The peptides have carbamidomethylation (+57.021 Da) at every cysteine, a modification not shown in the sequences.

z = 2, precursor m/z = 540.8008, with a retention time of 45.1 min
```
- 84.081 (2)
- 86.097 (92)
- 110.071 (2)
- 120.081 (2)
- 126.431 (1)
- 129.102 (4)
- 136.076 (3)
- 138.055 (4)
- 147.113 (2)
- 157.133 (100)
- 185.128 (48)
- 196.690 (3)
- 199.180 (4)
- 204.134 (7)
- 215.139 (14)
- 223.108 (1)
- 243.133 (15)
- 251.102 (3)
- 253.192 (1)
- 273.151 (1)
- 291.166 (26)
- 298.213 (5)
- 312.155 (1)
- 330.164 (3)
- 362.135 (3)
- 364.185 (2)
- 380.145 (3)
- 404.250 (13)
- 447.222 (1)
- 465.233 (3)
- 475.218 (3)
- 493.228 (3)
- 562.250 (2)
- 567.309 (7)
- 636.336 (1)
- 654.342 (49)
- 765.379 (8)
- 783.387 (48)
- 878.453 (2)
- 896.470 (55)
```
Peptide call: AIIESYLSGK
Confidence in the match: 99%
Calculated mass: 1079.5863 Da
Share of listed intensity explained: 95%
Backbone bonds with an ion: 8 of 9
Measured neutral mass: 1079.587 Da
Assigned peaks: 157.133: a(2); 86.097: Imm-L/I; 896.470: y(8); 654.342: y(6); 783.387: y(7); 185.128: b(2); 291.166: y(3); 243.133: internal-IE; 215.139: internal-IE-CO; 404.250: y(4); 765.379: y(7)-H2O; 567.309: y(5); 204.134: y(2); 298.213: b(3); 129.102: y(1)-H2O; 380.145: internal-ESY; 493.228: internal-IESY; 330.164: internal-IES; 136.076: Imm-Y; 362.135: internal-ESY-H2O; 251.102: internal-SY; 147.113: y(1); 364.185: internal-SYL; 878.453: y(8)-H2O; 84.081: Imm-K-NH3; 636.336: y(6)-H2O; 312.155: internal-IES-H2O; 223.108: internal-SY-CO

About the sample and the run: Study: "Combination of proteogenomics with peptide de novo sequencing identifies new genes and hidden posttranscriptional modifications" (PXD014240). Biological source: Sordaria macrospora. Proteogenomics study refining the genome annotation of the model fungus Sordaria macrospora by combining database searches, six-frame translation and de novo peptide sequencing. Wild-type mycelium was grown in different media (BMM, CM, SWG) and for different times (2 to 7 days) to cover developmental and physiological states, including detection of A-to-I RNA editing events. Sample conditions: strain: R19027 (wild type); genotype: wild type; genome: PRJNA391581; material: mycelium; time: 7 days; medium: BMM liquid medium; method: trypsin digestion, pH 8. Peptides were generated by digestion with trypsin.